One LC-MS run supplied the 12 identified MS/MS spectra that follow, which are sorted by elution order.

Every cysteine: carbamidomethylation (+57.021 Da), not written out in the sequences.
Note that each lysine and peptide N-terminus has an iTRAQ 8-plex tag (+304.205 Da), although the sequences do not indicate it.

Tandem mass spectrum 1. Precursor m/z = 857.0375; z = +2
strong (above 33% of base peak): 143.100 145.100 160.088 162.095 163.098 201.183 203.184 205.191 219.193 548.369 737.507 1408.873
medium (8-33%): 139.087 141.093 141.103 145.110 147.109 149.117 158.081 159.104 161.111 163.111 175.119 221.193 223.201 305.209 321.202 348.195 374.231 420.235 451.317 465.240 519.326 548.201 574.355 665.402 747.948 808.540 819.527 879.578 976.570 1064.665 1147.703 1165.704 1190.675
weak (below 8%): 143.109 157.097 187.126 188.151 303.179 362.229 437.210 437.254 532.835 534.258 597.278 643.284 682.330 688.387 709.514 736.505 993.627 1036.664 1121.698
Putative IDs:
1. KAAGGATPK - 99%
Precursor mass error: -6.3 ppm
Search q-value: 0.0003
Labelled peaks: 451.32 -> y1 | 548.37 -> y2 | 976.57 -> y8 | 737.51 -> b1 | 808.54 -> b2 | 879.58 -> b3 | 993.63 -> b5 | 1064.67 -> b6 | 532.84 -> b6 2+ | 1165.70 -> b7 | 1147.70 -> b7-H2O | 574.36 -> b7-H2O 2+ | 709.51 -> a1 | 1036.66 -> a6

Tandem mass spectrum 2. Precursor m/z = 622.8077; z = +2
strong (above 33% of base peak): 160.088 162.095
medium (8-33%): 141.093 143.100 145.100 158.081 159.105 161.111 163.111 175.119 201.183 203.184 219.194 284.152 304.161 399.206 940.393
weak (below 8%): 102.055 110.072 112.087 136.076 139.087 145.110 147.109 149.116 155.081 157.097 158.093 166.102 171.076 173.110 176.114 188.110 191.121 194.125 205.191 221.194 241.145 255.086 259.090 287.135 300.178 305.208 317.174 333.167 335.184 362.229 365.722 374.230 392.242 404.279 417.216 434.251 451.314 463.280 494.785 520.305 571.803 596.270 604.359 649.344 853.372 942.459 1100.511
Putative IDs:
1. SAGEYEER - 90%
Precursor mass error: +1.7 ppm
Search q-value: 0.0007
Labelled peaks: 175.12 -> y1 | 304.16 -> y2 | 596.27 -> y4 | 853.37 -> y7 | 392.24 -> b1 | 463.28 -> b2 | 520.31 -> b3 | 649.34 -> b4 | 158.09 -> y1-NH3 | 287.14 -> y2-NH3 | 102.06 -> Imm-E | 112.09 -> Imm-R-NH3 | 136.08 -> Imm-Y

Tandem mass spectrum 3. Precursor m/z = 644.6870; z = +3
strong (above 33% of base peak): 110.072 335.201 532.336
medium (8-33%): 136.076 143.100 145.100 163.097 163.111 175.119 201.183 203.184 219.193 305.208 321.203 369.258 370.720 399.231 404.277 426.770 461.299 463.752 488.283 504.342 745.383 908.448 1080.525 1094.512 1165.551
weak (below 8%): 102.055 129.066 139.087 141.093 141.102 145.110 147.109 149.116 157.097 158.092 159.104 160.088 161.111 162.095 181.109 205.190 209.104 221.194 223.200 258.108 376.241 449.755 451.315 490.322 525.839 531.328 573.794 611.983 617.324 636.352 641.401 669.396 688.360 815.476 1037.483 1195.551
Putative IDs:
1. KDSGFQMNQLR - 90%
Precursor mass error: -6.0 ppm
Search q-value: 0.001
Labelled peaks: 175.12 -> y1 | 1080.53 -> y9 | 1195.55 -> y10 | 369.26 -> b1 2+ | 426.77 -> b2 2+ | 636.35 -> b6 2+ | 158.09 -> y1-NH3 | 399.23 -> y3-NH3

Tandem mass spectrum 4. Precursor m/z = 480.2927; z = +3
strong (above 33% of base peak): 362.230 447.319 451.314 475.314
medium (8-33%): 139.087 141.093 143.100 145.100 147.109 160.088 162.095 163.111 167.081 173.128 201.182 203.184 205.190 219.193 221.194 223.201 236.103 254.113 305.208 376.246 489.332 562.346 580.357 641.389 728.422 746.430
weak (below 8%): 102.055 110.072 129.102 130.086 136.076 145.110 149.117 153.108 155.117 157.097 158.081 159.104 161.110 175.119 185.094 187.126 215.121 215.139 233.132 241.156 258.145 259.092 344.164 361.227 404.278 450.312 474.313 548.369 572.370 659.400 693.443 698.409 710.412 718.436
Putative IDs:
1. GLPSSIEK - 99%
Precursor mass error: -6.2 ppm
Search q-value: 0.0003
Labelled peaks: 451.31 -> y1 | 580.36 -> y2 | 693.44 -> y3 | 362.23 -> b1 | 475.31 -> b2 | 572.37 -> b3 | 659.40 -> b4 | 746.43 -> b5 | 562.35 -> y2-H2O | 641.39 -> b4-H2O | 728.42 -> b5-H2O | 447.32 -> a2 | 718.44 -> a5 | 102.06 -> Imm-E | 305.21 -> whole tag

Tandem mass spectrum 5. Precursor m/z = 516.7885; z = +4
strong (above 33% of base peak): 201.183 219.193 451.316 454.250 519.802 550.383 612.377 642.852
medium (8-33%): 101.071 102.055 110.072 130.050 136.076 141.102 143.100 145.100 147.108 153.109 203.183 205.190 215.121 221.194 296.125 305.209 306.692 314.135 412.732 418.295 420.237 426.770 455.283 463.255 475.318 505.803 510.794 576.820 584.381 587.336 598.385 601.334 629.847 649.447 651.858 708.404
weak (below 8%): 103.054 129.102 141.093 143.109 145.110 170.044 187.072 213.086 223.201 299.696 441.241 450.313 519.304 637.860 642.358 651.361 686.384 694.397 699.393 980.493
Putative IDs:
1. LGHPDTLNQGEFK - 99%
Precursor mass error: -0.6 ppm
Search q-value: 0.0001
Labelled peaks: 451.32 -> y1 | 598.39 -> y2 | 299.70 -> y2 2+ | 418.30 -> b1 | 475.32 -> b2 | 612.38 -> b3 | 306.69 -> b3 2+ | 412.73 -> b5 2+ | 463.26 -> b6 2+ | 519.80 -> b7 2+ | 576.82 -> b8 2+ | 454.25 -> b6-H2O 2+ | 510.79 -> b7-H2O 2+ | 584.38 -> a3 | 187.07 -> internal GE | 213.09 -> internal PD | 296.13 -> internal PDT-H2O | 314.14 -> internal PDT | 101.07 -> Imm-Q | 102.06 -> Imm-E | 110.07 -> Imm-H

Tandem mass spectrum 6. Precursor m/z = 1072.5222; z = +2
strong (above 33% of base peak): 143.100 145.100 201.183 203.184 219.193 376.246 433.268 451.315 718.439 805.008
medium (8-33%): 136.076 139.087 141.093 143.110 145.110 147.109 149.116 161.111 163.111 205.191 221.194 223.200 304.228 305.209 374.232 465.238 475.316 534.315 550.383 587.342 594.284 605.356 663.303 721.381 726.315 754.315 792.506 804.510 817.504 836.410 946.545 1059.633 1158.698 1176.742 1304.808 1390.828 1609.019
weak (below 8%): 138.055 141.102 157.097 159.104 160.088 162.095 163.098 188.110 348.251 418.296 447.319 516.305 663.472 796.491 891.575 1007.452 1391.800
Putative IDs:
1. CECPVGFFYNDK - 90%
Precursor mass error: -1.4 ppm
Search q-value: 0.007
Labelled peaks: 451.32 -> y1 | 465.24 -> b1 | 594.28 -> b2 | 754.32 -> b3 | 1007.45 -> b6 | 726.32 -> a3 | 136.08 -> Imm-Y | 305.21 -> whole tag

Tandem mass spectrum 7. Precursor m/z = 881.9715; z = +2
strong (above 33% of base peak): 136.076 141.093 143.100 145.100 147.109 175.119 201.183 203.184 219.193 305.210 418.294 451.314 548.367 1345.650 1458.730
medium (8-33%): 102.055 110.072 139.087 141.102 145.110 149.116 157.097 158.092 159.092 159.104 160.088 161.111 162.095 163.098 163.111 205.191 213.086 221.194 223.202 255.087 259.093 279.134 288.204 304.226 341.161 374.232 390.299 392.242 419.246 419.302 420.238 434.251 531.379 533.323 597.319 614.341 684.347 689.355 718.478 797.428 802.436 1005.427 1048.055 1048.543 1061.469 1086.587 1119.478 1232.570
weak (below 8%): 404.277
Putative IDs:
1. ILLNACCPGWVR - 99%
Precursor mass error: -2.3 ppm
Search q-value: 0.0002
Labelled peaks: 175.12 -> y1 | 614.34 -> y5 | 1005.43 -> y8 | 1119.48 -> y9 | 1232.57 -> y10 | 1345.65 -> y11 | 418.29 -> b1 | 531.38 -> b2 | 158.09 -> y1-NH3 | 597.32 -> y5-NH3 | 390.30 -> a1 | 341.16 -> internal PGW | 159.09 -> Imm-W | 305.21 -> whole tag

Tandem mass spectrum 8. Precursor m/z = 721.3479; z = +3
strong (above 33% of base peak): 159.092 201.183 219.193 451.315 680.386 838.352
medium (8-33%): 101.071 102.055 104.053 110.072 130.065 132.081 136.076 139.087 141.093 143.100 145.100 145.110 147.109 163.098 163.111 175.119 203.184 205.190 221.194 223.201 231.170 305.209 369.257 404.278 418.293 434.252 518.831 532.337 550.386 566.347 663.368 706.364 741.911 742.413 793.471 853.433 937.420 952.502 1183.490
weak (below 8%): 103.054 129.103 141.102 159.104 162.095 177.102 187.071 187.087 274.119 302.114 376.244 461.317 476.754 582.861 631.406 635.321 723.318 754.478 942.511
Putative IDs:
1. ECEDVMDWINDK - 99%
Precursor mass error: -2.9 ppm
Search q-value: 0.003
Labelled peaks: 451.32 -> y1 | 566.35 -> y2 | 680.39 -> y3 | 793.47 -> y4 | 434.25 -> b1 | 723.32 -> b3 | 838.35 -> b4 | 937.42 -> b5 | 1183.49 -> b7 | 663.37 -> y3-NH3 | 102.06 -> Imm-E | 104.05 -> Imm-M | 159.09 -> Imm-W | 305.21 -> whole tag

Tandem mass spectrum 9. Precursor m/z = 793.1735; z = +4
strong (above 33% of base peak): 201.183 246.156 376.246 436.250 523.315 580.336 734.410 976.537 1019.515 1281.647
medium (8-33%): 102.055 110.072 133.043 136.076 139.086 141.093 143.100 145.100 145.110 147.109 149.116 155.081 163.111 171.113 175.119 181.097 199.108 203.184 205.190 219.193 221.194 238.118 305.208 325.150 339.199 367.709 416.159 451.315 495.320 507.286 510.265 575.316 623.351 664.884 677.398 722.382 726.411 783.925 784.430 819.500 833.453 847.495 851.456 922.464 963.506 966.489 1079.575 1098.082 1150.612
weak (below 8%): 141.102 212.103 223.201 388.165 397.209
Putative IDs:
1. AFGPGLEPTGCIVDKPAEFTIDAR - 99%
Precursor mass error: -2.8 ppm
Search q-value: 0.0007
Labelled peaks: 175.12 -> y1 | 246.16 -> y2 | 181.10 -> y3 2+ | 575.32 -> y5 | 722.38 -> y6 | 922.46 -> y8 | 1019.52 -> y9 | 510.27 -> y9 2+ | 726.41 -> y10 2+ | 783.93 -> y11 2+ | 833.45 -> y12 2+ | 376.25 -> b1 | 523.32 -> b2 | 580.34 -> b3 | 677.40 -> b4 | 734.41 -> b5 | 847.50 -> b6 | 976.54 -> b7 | 495.32 -> a2 | 819.50 -> a6 | 155.08 -> internal GP | 171.11 -> internal GL | 199.11 -> internal PT | 212.10 -> internal GPG | 397.21 -> internal PGLE | 416.16 -> internal PTGC | 102.06 -> Imm-E | 133.04 -> Imm-C(cam) | 784.43 -> y11 2+ 13C
Likely co-fragmented peptide: MALDVEIATYR (2+), giving 507.29 -> b2 | 623.35 -> y5 | 851.46 -> y7 | 963.51 -> b6 | 966.49 -> y8 | 1079.58 -> y9 | 1150.61 -> y10

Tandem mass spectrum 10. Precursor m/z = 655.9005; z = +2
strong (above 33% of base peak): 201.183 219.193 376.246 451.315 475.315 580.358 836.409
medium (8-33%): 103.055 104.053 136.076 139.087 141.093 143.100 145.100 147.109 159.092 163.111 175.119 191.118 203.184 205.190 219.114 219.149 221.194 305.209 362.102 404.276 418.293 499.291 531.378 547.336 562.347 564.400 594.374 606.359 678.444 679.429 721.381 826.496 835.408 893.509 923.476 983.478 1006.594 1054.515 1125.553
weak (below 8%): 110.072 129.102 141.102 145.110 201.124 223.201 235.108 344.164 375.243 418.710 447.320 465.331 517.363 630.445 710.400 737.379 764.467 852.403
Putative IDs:
1. LEYLLLSR - 90%
Precursor mass error: -3.7 ppm
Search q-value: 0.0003
Labelled peaks: 175.12 -> y1 | 764.47 -> y6 | 893.51 -> y7 | 418.29 -> b1 | 547.34 -> b2 | 710.40 -> b3 | 136.08 -> Imm-Y

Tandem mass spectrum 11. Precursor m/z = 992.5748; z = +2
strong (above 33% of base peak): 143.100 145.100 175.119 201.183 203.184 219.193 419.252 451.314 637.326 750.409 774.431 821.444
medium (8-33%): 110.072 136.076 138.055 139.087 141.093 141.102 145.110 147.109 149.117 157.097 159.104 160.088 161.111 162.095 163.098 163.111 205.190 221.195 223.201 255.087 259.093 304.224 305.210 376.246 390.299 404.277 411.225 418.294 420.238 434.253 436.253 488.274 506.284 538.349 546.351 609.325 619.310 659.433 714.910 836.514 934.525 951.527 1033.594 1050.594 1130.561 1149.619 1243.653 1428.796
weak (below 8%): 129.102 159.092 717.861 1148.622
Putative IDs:
1. NSMIALVDNLASK - 99%
Precursor mass error: +3.3 ppm
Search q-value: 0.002
Labelled peaks: 451.31 -> y1 | 538.35 -> y2 | 836.51 -> y5 | 951.53 -> y6 | 1050.59 -> y7 | 419.25 -> b1 | 506.28 -> b2 | 637.33 -> b3 | 750.41 -> b4 | 821.44 -> b5 | 934.53 -> b6 | 1033.59 -> b7 | 1148.62 -> b8 | 774.43 -> y12-H2O 2+ | 488.27 -> b2-H2O | 619.31 -> b3-H2O | 609.33 -> a3 | 305.21 -> whole tag | 1149.62 -> b8 13C

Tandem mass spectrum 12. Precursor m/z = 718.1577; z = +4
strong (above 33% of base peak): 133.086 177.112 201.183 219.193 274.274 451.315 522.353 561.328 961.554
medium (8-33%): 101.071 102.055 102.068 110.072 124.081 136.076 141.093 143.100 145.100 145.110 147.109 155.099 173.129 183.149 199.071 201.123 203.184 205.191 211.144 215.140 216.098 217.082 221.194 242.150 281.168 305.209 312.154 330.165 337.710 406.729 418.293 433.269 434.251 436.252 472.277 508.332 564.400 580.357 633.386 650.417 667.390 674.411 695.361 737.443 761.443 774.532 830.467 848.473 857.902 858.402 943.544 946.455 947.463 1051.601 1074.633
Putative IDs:
1. QQLSSLITDLQSSISNLSQAK - 99%
Precursor mass error: -0.0 ppm
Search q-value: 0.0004
Labelled peaks: 451.32 -> y1 | 522.35 -> y2 | 650.42 -> y3 | 737.44 -> y4 | 1051.60 -> y7 | 433.27 -> b1 | 561.33 -> b2 | 674.41 -> b3 | 761.44 -> b4 | 848.47 -> b5 | 961.55 -> b6 | 1074.63 -> b7 | 633.39 -> y3-NH3 | 830.47 -> b5-H2O | 943.54 -> b6-H2O | 312.15 -> internal ITD-H2O | 330.17 -> internal ITD | 101.07 -> Imm-Q | 305.21 -> whole tag

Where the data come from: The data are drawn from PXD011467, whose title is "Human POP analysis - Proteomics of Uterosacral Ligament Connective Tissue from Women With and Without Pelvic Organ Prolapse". Material from Homo sapiens was analysed. The sample: material: uterosacral ligament connective tissue. Enzymatic digestion was performed using trypsin. Note that the instrument was Q Exactive.